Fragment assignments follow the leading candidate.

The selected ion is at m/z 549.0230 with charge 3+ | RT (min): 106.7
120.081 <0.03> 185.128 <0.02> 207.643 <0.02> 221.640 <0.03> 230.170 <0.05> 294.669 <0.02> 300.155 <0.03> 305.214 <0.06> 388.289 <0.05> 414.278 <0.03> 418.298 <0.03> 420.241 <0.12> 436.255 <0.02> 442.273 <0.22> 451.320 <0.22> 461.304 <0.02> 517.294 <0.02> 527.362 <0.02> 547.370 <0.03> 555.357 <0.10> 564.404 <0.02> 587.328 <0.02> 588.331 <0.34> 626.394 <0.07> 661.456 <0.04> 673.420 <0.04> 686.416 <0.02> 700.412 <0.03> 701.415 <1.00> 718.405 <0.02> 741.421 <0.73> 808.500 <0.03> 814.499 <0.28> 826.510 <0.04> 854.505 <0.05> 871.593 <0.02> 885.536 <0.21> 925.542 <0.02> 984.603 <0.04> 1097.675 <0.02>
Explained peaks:
mz,ion
451.320,y1
661.456,y3
420.241,b1
517.294,b2
588.331,b3
701.415,b4
814.499,b5
885.536,b6
984.603,b7
673.420,a4
185.128,int. AL
305.214,cleaved tag
First choice: (tmtpro)-DPALLAVIPK(tmtpro), probability 98%
Calculated monoisotopic mass: 1644.0471 Da
Share of listed intensity explained: 57%
Bonds covered: 8 of 9
Taxon: Mus musculus
Precursor neutral mass: 1644.047 Da

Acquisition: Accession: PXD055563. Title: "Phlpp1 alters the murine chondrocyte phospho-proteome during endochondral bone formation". Species sampled: Mus musculus. Digestion enzyme: trypsin. Source instrument: Orbitrap Fusion Lumos.